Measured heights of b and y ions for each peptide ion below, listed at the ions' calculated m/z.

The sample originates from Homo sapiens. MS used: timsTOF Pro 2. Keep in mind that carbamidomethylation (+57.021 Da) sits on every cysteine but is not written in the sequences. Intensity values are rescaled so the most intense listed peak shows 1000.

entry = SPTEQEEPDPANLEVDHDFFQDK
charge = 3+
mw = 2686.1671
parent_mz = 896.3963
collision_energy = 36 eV
# Ion m/z | height | assignment
286.140 | 535 | b3
415.182 | 818 | b4
468.714 | 946 | y7²⁺
526.228 | 711 | y8²⁺
543.241 | 679 | b5
575.762 | 241 | y9²⁺
672.284 | 663 | b6
684.335 | 460 | y5
753.847 | 1000 | y12²⁺
789.365 | 978 | y13²⁺
799.362 | 561 | y6
801.326 | 540 | b7
837.892 | 668 | y14²⁺
895.405 | 834 | y15²⁺
936.421 | 267 | y7
943.931 | 476 | y16²⁺
944.913 | 604 | b17²⁺
1008.453 | 422 | y17²⁺
1013.406 | 337 | b9
1051.448 | 342 | y8
1072.974 | 845 | y18²⁺
1137.003 | 476 | y19²⁺
1149.495 | 299 | b20²⁺
1252.048 | 529 | y21²⁺
1506.686 | 267 | y12
$$$$

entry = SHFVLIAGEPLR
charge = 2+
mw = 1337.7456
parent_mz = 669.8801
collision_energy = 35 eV
# Ion m/z | height | assignment
225.098 | 434 | b2
372.167 | 1000 | b3
385.256 | 401 | y3
471.235 | 417 | b4
514.298 | 141 | y4
571.320 | 536 | y5
584.319 | 332 | b5
642.357 | 392 | y6
697.403 | 298 | b6
755.441 | 986 | y7
768.440 | 213 | b7
825.462 | 174 | b8
868.525 | 657 | y8
954.504 | 246 | b9
967.594 | 323 | y9
1114.662 | 193 | y10
$$$$

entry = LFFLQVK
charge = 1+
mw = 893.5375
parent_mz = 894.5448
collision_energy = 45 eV
# Ion m/z | height | assignment
261.160 | 775 | b2
374.240 | 659 | y3
408.228 | 580 | b3
487.324 | 891 | y4
521.312 | 435 | b4
634.392 | 1000 | y5
649.371 | 768 | b5
748.439 | 413 | b6
781.461 | 891 | y6
$$$$

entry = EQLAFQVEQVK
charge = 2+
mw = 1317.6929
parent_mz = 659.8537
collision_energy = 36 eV
# Ion m/z | height | assignment
503.282 | 1000 | y4
602.351 | 929 | y5
730.409 | 929 | y6
877.478 | 725 | y7
948.515 | 735 | y8
1061.599 | 775 | y9
$$$$

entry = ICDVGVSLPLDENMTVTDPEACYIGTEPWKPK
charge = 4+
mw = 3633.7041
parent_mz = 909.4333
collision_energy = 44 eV
# Ion m/z | height | assignment
389.149 | 1000 | b3
545.239 | 553 | b5
644.307 | 736 | b6
655.393 | 345 | y5
689.845 | 1000 | y11²⁺
731.339 | 472 | b7
784.435 | 695 | y6
789.885 | 254 | y13²⁺
838.411 | 498 | y14²⁺
844.423 | 371 | b8
885.483 | 523 | y7
941.476 | 162 | b9
942.504 | 690 | y8
995.983 | 523 | y17²⁺
1046.506 | 294 | y18²⁺
1055.588 | 274 | y9
1169.048 | 406 | y20²⁺
1169.587 | 274 | b11
1396.151 | 513 | y24²⁺
1452.693 | 437 | y25²⁺
$$$$

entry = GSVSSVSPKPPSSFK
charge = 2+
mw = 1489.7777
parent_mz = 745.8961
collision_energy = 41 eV
# Ion m/z | height | assignment
331.161 | 384 | b4
517.262 | 240 | b6
565.298 | 404 | y5
662.351 | 348 | y6
887.499 | 332 | y8
974.531 | 1000 | y9
$$$$

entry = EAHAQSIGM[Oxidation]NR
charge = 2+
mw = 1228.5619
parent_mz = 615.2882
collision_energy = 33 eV
# Ion m/z | height | assignment
338.146 | 944 | b3
409.183 | 954 | b4
606.303 | 1000 | y5
693.335 | 704 | y6
821.393 | 213 | y7
892.431 | 731 | y8
$$$$

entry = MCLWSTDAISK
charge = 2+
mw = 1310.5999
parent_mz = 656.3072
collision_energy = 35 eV
# Ion m/z | height | assignment
292.078 | 935 | b2
405.162 | 735 | b3
418.266 | 575 | y4
533.293 | 1000 | y5
634.341 | 910 | y6
678.274 | 625 | b5
721.373 | 190 | y7
907.452 | 640 | y8
1020.536 | 670 | y9
1180.567 | 325 | y10
$$$$

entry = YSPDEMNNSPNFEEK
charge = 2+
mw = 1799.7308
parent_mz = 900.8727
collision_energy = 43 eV
# Ion m/z | height | assignment
276.155 | 876 | y2
405.198 | 734 | y3
552.266 | 352 | y4
592.225 | 506 | b5
723.265 | 364 | b6
763.362 | 1000 | y6
837.308 | 444 | b7
850.394 | 784 | y7
951.351 | 494 | b8
964.437 | 500 | y8
1038.383 | 537 | b9
1078.480 | 327 | y9
1209.521 | 302 | y10
1338.563 | 512 | y11
1396.547 | 802 | b12
1453.590 | 259 | y12
1550.643 | 401 | y13
$$$$

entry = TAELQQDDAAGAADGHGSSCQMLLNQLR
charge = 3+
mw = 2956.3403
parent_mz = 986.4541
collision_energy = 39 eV
# Ion m/z | height | assignment
302.135 | 623 | b3
415.219 | 940 | b4
530.305 | 894 | y4
543.277 | 404 | b5
671.336 | 623 | b6
703.848 | 146 | y12²⁺
756.473 | 364 | y6
800.888 | 132 | y14²⁺
858.401 | 974 | y15²⁺
893.920 | 781 | y16²⁺
901.390 | 556 | b8
929.438 | 695 | y17²⁺
957.949 | 437 | y18²⁺
993.468 | 550 | y19²⁺
1015.572 | 537 | y8
1028.986 | 768 | y20²⁺
1043.464 | 980 | b10
1086.500 | 497 | y21²⁺
1144.013 | 576 | y22²⁺
1175.602 | 629 | y9
1208.042 | 404 | y23²⁺
1262.634 | 450 | y10
1272.072 | 1000 | y24²⁺
1328.614 | 523 | y25²⁺
$$$$

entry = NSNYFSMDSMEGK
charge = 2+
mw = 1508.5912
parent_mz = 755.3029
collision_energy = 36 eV
# Ion m/z | height | assignment
316.125 | 475 | b3
333.177 | 332 | y3
464.217 | 426 | y4
479.188 | 598 | b4
626.257 | 385 | b5
666.276 | 168 | y6
797.317 | 414 | y7
884.349 | 1000 | y8
959.356 | 496 | b8
1031.417 | 115 | y9
1194.481 | 377 | y10
1308.524 | 647 | y11
$$$$

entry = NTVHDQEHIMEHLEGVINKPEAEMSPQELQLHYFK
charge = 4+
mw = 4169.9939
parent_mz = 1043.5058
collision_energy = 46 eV
# Ion m/z | height | assignment
315.166 | 426 | b3
452.225 | 446 | b4
457.245 | 446 | y3
481.210 | 446 | b8²⁺
567.252 | 326 | b5
594.303 | 349 | y4
603.272 | 484 | b10²⁺
651.846 | 469 | y10²⁺
667.793 | 399 | b11²⁺
695.362 | 678 | y11²⁺
707.388 | 283 | y5
736.323 | 411 | b12²⁺
792.865 | 644 | b13²⁺
824.353 | 434 | b7
835.446 | 314 | y6
857.386 | 326 | b14²⁺
885.897 | 430 | b15²⁺
925.443 | 384 | y15²⁺
948.530 | 1000 | y7
961.412 | 233 | b8
973.969 | 302 | y16²⁺
991.973 | 291 | b17²⁺
1074.496 | 213 | b9
1113.042 | 244 | b19²⁺
1229.625 | 415 | y21²⁺
1302.684 | 194 | y10
1334.579 | 132 | b11
1350.689 | 415 | y23²⁺
1389.716 | 341 | y11
$$$$